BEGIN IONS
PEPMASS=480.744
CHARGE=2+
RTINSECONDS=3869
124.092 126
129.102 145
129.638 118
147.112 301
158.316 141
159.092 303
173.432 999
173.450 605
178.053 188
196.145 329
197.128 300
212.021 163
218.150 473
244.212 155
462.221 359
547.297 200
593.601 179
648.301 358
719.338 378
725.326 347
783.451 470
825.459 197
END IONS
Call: QLAWEDAK
ID confidence: high, 99%
Modified residues: none
Formula: C43H65N11O14
Theoretical neutral mass: 959.4712 Da
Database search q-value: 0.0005
From protein: La ribonucleoprotein 1B (Larp1b, Q9D423)
Location: 105-112
Organism: Mus musculus
Observed mass: 959.473 Da
Fragment ions: {"y1-18": 129.102, "y1": 147.112, "Imm-W": 159.092, "y2": 218.150, "y4": 462.221, "y5": 648.301, "y6": 719.338, "b6-18": 725.326}

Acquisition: Sample source (organism): Mus musculus. Recorded for this sample: material: testis lysate; treatment: SLX/SLXL1 antibody immunoprecipitation. The protein sample was treated with trypsin for digestion. The peptide ions were fragmented by HCD.